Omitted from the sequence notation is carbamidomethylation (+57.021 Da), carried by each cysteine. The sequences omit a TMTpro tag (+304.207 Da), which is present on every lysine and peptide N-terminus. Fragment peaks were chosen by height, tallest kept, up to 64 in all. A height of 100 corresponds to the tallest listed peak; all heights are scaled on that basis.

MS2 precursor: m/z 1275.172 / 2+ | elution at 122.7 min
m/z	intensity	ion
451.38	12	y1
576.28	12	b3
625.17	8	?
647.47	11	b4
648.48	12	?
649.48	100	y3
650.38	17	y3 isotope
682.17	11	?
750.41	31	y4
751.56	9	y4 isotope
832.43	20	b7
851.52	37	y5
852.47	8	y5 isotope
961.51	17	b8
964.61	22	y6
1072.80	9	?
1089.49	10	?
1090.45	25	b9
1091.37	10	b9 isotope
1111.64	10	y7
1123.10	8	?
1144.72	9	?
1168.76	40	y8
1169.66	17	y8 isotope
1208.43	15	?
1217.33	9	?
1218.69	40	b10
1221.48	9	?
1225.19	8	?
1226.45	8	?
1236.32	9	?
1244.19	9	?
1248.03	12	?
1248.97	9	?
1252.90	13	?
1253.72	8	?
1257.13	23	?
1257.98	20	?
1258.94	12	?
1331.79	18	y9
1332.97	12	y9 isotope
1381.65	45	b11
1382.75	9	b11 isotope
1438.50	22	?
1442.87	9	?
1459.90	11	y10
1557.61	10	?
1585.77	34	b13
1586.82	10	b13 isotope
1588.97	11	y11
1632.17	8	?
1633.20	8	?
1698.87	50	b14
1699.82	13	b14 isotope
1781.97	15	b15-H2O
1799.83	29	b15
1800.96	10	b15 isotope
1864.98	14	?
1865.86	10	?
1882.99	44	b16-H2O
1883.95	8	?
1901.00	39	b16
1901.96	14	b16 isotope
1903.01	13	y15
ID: AAEAGGAEEQYGFLTTPTK
Match probability: 0.99
Modified residues: only the fixed ones
Formula: C101[13C]14H179N23[15N]4O37
Calculated monoisotopic mass: 2548.3306 Da
Bonds covered: 13 of 18
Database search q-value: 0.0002
Protein: Microtubule-associated protein 1B (MAP1B, P46821)
Organism: Homo sapiens
Precursor neutral mass: 2548.329 Da

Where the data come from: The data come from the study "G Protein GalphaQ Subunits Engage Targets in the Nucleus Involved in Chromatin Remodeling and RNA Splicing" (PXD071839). The sample was taken from Homo sapiens. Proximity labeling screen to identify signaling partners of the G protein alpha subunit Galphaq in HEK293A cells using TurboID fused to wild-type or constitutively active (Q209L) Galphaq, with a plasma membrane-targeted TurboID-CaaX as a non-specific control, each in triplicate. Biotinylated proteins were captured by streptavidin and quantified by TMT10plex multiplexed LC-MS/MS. The sample: strain: HEK293A; material: cells; extract: streptavidin pulldown of biotinylated proteins; multiplexed conditions: Galphaq(Q209L)-TurboID, Galphaq(wild type)-TurboID, TurboID-CaaX control. The proteins underwent trypsin digestion. Run on Orbitrap Fusion, fragmented with CID. MS2 resolution: low (0.5 m/z tolerance).